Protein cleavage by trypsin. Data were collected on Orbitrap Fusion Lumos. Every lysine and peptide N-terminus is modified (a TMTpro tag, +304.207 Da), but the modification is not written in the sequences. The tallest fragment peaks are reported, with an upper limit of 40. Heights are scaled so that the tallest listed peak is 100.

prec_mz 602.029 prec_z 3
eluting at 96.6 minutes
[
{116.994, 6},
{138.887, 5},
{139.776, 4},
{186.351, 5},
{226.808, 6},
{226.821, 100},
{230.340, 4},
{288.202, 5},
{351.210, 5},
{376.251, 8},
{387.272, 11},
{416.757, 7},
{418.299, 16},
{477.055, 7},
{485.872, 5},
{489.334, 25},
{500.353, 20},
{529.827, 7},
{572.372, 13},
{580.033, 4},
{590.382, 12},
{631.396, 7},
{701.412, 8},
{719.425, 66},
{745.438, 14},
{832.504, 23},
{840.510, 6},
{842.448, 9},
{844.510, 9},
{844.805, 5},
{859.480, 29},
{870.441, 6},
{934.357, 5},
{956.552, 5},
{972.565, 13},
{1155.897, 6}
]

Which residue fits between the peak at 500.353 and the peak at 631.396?
Here the gap is 131.043, a match for methionine (M) with its residue mass of 131.040.

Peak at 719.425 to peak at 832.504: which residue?
For a gap of 113.079, the match is leucine or isoleucine (L/I), with residue mass 113.084.

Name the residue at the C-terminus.
Arginine, symbol R.

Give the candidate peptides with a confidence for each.
1. ALTELLNNMLVIR - secure

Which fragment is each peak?
y2 = 288.202 | b1 = 376.251 | y3 = 387.272 | b2 = 489.334 | y4 = 500.353 | b3-H2O = 572.372 | b3 = 590.382 | y5 = 631.396 | b4-H2O = 701.412 | b4 = 719.425 | y6 = 745.438 | b5 = 832.504 | y7-NH3 = 842.448 | y7 = 859.480 | y8 = 972.565

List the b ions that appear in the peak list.
b1, b2, b3, b4 and b5.

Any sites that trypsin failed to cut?
No missed sites.

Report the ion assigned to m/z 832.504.
That peak, m/z 832.504, is b5: the first 5 residues (ALTEL), charge 1+.